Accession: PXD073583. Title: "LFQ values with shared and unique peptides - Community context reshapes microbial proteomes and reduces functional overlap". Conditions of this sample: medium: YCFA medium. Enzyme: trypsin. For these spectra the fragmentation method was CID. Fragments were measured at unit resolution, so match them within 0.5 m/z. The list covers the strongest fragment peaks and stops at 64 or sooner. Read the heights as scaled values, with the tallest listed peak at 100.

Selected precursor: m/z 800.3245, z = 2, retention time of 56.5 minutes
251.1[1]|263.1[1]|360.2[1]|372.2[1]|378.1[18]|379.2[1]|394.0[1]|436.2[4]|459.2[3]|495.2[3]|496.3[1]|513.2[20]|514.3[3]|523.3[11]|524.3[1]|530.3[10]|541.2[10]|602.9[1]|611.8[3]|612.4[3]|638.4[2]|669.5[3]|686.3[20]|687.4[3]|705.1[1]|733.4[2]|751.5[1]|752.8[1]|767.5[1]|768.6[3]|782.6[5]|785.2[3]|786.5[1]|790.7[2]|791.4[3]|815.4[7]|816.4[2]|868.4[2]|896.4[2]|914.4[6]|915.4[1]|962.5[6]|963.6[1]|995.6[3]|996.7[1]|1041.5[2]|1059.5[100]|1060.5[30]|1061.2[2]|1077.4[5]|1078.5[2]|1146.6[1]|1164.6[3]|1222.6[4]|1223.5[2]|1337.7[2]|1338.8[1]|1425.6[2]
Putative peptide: FDDYPFEYSGGM[+15.9949]R (confidence 0.99)
Chemical formula: C72H94N16O24S | Calculated mass: 1598.6348 Da | Matched intensity: 83% | Taxon: Butyrivibrio fibrisolvens | Measured neutral mass: 1598.634 Da | Residues the ladder does not order: F1-D2, G10-M12
Peak identities: 378.1 = b3, 436.2 = y4, 513.2 = a4, 523.3 = y5, 524.3 = y5 M+1, 530.3 = y9^2+, 541.2 = b4, 611.8 = y10^2+, 669.5 = y11^2+, 686.3 = y6, 687.4 = y6 M+1, 791.4 = prec-18^2+, 815.4 = y7, 816.4 = y7 M+1, 896.4 = b7-18, 914.4 = b7, 915.4 = b7 M+1, 962.5 = y8, 963.6 = y8 M+1, 1059.5 = y9, 1060.5 = y9 M+1, 1077.4 = b8, 1078.5 = b8 M+1, 1164.6 = b9, 1222.6 = y10, 1223.5 = y10 M+1, 1425.6 = b12